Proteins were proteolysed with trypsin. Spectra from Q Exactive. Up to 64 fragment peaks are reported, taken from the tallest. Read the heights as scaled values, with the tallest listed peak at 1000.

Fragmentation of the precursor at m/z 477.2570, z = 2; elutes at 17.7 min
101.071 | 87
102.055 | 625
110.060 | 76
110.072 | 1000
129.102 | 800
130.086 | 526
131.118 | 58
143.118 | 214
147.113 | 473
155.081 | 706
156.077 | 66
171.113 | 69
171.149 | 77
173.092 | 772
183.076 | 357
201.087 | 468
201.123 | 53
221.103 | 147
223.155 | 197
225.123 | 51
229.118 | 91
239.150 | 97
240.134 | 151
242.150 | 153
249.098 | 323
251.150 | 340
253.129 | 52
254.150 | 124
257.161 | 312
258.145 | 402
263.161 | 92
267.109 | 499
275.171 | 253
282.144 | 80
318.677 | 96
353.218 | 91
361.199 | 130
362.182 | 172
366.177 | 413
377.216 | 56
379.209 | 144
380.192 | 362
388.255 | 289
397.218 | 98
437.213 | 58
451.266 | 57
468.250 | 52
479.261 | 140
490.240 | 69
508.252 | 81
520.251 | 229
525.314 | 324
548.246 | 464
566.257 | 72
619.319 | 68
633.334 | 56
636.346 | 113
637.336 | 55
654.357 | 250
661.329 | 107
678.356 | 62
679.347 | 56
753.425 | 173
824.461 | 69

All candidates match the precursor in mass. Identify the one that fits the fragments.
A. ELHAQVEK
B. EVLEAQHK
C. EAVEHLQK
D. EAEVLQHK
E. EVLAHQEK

C, peptide EAVEHLQK. Totals of matched b and y ions: 4 for A, 3 for B, 12 for C, 7 for D and 4 for E.

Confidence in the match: 99%
Peak annotations: immonium Q at 101.071 | a1 at 102.055 | immonium H at 110.072 | y1-H2O at 129.102 | y1-NH3 at 130.086 | internal AV-CO at 143.118 | y1 at 147.113 | internal AV at 171.113 | a2 at 173.092 | b2-H2O at 183.076 | b2 at 201.087 | internal VE-CO at 201.123 | internal HL-CO at 223.155 | internal VE at 229.118 | internal LQ at 242.150 | internal EH-H2O at 249.098 | internal HL at 251.150 | y2-H2O at 257.161 | y2-NH3 at 258.145 | y4 2+ at 263.161 | internal EH at 267.109 | y2 at 275.171 | b3-H2O at 282.144 | y5-H2O 2+ at 318.677 | internal EHL-H2O at 362.182 | internal VEH at 366.177 | y6 2+ at 377.216 | internal HLQ at 379.209 | internal EHL at 380.192 | y3 at 388.255 | internal AVEH at 437.213 | precursor-H2O 2+ at 468.250 | internal VEHL at 479.261 | internal EHLQ at 508.252 | y4 at 525.314 | b5-H2O at 548.246 | b5 at 566.257 | y5-H2O at 636.346 | y5-NH3 at 637.336 | y5 at 654.357 | b6-H2O at 661.329 | b6 at 679.347 | y6 at 753.425 | y7 at 824.461